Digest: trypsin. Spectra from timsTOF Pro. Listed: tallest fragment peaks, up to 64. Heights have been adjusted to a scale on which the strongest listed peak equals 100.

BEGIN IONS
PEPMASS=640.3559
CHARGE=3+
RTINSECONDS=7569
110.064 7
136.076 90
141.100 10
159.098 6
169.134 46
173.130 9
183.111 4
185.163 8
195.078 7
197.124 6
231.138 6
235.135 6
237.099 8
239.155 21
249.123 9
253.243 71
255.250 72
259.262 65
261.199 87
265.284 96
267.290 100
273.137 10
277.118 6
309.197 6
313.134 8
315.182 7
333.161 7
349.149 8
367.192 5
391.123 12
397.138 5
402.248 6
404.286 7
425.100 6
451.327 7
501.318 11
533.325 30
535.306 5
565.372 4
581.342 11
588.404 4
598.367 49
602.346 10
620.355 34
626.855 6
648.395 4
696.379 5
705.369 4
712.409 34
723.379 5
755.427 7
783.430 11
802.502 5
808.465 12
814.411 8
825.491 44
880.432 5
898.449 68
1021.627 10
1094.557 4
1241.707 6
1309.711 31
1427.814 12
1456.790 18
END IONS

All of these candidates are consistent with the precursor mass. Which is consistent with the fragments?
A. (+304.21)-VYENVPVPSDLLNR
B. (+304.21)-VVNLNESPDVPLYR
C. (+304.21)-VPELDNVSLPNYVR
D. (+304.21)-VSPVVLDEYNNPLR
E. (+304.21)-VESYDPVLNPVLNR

Answer E: (+304.21)-VESYDPVLNPVLNR.

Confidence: 99%
Labelled peaks: immonium Y at 136.076, y3 at 402.248, b1 at 404.286, y4 at 501.318, b2 at 533.325, y5-NH3 at 581.342, y5 at 598.367, b3-H2O at 602.346, b3 at 620.355, y6 at 712.409, a4 at 755.427, b4 at 783.430, y7-NH3 at 808.465, y7 at 825.491, b5-H2O at 880.432, b5 at 898.449, y9 at 1021.627, b7 at 1094.557